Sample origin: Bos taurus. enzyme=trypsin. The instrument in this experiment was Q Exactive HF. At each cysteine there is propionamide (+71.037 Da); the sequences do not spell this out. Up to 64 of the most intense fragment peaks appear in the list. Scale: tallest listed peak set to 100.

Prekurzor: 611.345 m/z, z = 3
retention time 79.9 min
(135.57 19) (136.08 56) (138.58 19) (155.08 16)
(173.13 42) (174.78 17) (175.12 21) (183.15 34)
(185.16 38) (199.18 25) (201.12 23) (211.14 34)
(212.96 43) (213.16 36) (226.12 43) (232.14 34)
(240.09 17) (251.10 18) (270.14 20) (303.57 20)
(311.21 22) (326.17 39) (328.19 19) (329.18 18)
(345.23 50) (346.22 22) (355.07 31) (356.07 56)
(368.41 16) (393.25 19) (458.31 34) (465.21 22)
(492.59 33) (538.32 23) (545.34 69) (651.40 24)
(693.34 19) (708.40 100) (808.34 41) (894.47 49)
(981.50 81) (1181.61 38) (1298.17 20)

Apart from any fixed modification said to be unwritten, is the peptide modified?
No, there is none to report.

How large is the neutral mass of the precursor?
The value is 1831.013 Da, the product of (m/z − 1.00728) and 3.

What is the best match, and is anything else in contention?
IVDPLISLSGEYSIIGR (very strong, 99%)

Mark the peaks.
708.40 = y6+, 981.50 = y9+, 545.34 = y5+, 136.08 = imm Y, 345.23 = y3+, 894.47 = y8+, 173.13 = internal IS-CO, 326.17 = internal DPL, 185.16 = a2+, 1181.61 = y11+, 213.16 = b2+, 232.14 = y2+, 211.14 = internal PL, 183.15 = internal PL-CO, 458.31 = y4+, 651.40 = b6+, 201.12 = internal IS, 538.32 = b5+, 175.12 = y1+, 328.19 = b3+, 251.10 = internal YS

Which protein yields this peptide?
Superoxide dismutase [Cu-Zn] (SOD1, P00442), residues 98 to 114 (shared; other genes: 2).